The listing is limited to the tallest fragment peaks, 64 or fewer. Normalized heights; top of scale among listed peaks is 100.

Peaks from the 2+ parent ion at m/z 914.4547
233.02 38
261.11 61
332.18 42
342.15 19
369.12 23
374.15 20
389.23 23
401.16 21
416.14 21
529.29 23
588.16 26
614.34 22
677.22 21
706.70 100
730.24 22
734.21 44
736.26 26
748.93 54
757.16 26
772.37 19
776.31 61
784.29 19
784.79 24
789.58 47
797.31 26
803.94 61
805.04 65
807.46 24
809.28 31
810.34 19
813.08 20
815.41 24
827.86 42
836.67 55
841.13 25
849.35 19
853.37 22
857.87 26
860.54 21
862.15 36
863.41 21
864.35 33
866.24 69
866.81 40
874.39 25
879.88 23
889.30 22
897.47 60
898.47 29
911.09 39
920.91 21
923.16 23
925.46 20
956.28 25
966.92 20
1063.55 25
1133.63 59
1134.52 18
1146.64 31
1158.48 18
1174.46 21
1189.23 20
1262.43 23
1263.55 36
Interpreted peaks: 389.23 [y3+], 734.21 [y6+], 862.15 [y7+], 1133.63 [y10+], 1262.43 [y11+], 748.93 [y13++], 784.29 [y14++], 857.87 [y15++], 261.11 [b2+], 332.18 [b3+], 588.16 [y5-NH3+], 401.16 [b4-H2O+], 677.22 [b6-H2O+], 233.02 [a2+], 1134.52 [y10+ iso1]
Matches:
  IFASFEAAEKETDLEK (almost certain)
Modified residues: none; Calculated monoisotopic mass: 1826.8938 Da; Error: +0.6 ppm; From protein: NADH:ubiquinone reductase (non-electrogenic) (Tery_2062, Q113M1); Protein's organism: Trichodesmium erythraeum; Measured neutral mass: 1826.895 Da; Residues whose order the peaks leave open: S4-F5, A7-E9, E11-D13, L14-K16

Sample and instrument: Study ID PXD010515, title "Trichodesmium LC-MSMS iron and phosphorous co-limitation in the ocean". Species sampled: Trichodesmium erythraeum IMS101. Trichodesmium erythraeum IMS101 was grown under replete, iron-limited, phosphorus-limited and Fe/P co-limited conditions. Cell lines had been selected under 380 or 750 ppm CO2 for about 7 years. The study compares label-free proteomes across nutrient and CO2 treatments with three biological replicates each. Sample conditions: strain: IMS101. The digestion used trypsin. The instrument in this experiment was Orbitrap Fusion. Expect fragment mass errors of up to 0.5 m/z.